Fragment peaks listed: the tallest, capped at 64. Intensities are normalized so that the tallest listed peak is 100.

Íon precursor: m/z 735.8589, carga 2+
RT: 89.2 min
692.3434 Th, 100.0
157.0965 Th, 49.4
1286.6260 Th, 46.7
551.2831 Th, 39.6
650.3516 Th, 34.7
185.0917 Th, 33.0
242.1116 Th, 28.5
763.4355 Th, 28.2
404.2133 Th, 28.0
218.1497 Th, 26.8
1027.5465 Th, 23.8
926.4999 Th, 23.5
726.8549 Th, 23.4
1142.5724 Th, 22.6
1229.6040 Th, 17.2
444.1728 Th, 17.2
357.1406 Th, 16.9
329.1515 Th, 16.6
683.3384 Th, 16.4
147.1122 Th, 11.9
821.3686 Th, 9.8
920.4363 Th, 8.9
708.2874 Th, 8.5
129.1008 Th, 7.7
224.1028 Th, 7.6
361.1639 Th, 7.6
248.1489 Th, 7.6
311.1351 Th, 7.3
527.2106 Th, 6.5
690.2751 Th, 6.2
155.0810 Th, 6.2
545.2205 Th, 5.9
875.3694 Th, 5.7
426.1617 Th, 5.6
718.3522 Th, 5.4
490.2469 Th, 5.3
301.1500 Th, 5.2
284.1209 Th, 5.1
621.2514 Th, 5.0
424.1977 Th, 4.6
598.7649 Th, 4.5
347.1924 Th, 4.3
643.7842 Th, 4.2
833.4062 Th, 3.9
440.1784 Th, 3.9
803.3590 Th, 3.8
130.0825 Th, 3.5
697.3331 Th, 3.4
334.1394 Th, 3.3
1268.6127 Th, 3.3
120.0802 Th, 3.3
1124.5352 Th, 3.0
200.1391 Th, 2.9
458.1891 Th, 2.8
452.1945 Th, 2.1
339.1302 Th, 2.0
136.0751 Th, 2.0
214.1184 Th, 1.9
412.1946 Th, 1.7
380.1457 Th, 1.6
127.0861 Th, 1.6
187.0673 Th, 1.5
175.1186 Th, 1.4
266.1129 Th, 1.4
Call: SPGSDTYIVFGEAK
Posterior probability: 99%
Elemental formula: C66H99N15O23
Mass error: -0.4 ppm
Intensity explained: 88%
From protein: NAC-A/B domain-containing protein (HPBE_LOCUS7020, A0A183FJ63)
Neutral mass: 1469.703 Da
Stretches of unproven order: none
Assigned peaks: 692.3434 -> y13++ | 157.0965 -> a2+ | 1286.6260 -> y12+ | 551.2831 -> y5+ | 650.3516 -> y6+ | 185.0917 -> b2+ | 242.1116 -> b3+ | 763.4355 -> y7+ | 404.2133 -> y4+ | 218.1497 -> y2+ | 1027.5465 -> y9+ | 926.4999 -> y8+ | 726.8549 -> precursor-H2O++ | 1142.5724 -> y10+ | 1229.6040 -> y11+ | 444.1728 -> b5+ | 357.1406 -> int. PGSD | 683.3384 -> y13-H2O++ | 147.1122 -> y1+ | 821.3686 -> b8+ | 920.4363 -> b9+ | 708.2874 -> b7+ | 129.1008 -> y1-H2O+ | 224.1028 -> b3-H2O+ | 311.1351 -> b4-H2O+ | 527.2106 -> b6-H2O+ | 690.2751 -> b7-H2O+ | 155.0810 -> int. PG | 545.2205 -> b6+ | 426.1617 -> b5-H2O+ | 621.2514 -> int. PGSDTY | 347.1924 -> y3+ | 803.3590 -> b8-H2O+ | 334.1394 -> int. FGE | 1268.6127 -> y12-H2O+ | 120.0802 -> imm(F) | 1124.5352 -> b11+ | 200.1391 -> y2-H2O+ | 458.1891 -> int. PGSDT | 136.0751 -> imm(Y) | 214.1184 -> a3+ | 380.1457 -> int. DTY | 127.0861 -> int. PG-CO

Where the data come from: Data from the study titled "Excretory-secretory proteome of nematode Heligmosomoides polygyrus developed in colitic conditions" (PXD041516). Derived from Heligmosomoides polygyrus bakeri. The sample: material: excretory-secretory products; time: L4 stage (6 days post infection). Enzyme used for proteolysis: trypsin. Note that the instrument was LTQ Orbitrap Elite.